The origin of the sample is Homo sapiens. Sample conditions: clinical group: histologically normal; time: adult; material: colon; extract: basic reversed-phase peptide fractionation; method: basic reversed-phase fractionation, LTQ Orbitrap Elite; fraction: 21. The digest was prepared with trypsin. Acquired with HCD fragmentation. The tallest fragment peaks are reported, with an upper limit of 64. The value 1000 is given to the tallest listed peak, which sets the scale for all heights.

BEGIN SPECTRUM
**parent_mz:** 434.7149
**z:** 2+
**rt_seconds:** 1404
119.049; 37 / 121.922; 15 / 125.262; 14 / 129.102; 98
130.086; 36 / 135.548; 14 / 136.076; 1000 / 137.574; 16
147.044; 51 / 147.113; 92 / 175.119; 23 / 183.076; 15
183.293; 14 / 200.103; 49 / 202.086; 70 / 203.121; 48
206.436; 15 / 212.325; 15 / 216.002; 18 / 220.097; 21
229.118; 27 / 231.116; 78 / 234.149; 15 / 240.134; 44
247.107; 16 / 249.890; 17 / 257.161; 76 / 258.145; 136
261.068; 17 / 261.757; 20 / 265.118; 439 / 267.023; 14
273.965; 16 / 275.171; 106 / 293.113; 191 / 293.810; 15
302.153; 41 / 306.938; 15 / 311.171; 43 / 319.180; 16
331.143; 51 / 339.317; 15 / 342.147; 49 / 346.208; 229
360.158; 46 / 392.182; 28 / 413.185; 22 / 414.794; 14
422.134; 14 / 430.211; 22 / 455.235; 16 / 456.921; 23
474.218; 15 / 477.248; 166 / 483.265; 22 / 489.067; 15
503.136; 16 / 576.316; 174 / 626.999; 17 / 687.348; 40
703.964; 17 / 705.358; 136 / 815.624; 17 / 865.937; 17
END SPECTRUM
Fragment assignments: y_1+ +K = 147.113; y_2+ +Q = 275.171; y_3+ +A = 346.208; y_4+ +M = 477.248; y_5+ +V = 576.316; y_6+ +E = 705.358; b_2+ +YE = 293.113; b_3+ +V = 392.182; y_1-H2O+ = 129.102; y_1-NH3+ = 130.086; y_2-H2O+ = 257.161; y_2-NH3+ = 258.145; y_6-H2O+ = 687.348; a_2+ = 265.118; int. AQ = 200.103; int. VM-CO = 203.121; int. EV = 229.118; int. VM = 231.116; int. VMA = 302.153; int. MAQ = 331.143; int. EVM-H2O = 342.147; int. EVM = 360.158; int. VMAQ = 430.211; imm(Y) = 136.076
Proposed sequence: YEVMAQK
Conf.: 0.99
Modifications: none | Explained intensity: 80% | From protein: Keratin, type I cytoskeletal 20 (KRT20, P35900) | Residues: 246-252 | Taxon: Homo sapiens | Stretches of unproven order: none